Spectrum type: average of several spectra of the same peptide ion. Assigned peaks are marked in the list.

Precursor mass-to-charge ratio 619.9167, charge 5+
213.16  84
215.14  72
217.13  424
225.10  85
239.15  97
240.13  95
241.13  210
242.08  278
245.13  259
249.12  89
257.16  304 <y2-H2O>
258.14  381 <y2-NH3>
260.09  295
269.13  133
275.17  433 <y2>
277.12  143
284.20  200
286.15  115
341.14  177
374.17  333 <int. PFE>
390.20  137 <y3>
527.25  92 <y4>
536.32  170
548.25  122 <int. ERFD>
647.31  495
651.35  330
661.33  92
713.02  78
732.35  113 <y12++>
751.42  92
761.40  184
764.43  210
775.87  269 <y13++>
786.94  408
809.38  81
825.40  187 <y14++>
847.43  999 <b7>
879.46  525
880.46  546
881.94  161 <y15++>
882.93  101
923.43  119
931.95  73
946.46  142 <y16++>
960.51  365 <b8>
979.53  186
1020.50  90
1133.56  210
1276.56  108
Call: SLVERFDIPFELVSHEGLTRNEHDQK [probable, 90%]
Calculated mass: 3094.5472 Da | Matched intensity: 37% | Source protein: Formyltetrahydrofolate deformylase (purU, P37051) | Order not fixed by the main ion series: S1-D7, P9-F10, H15-E22, Q25-K26

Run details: The sample analysed here came from Escherichia coli. MS/MS fragmentation: HCD.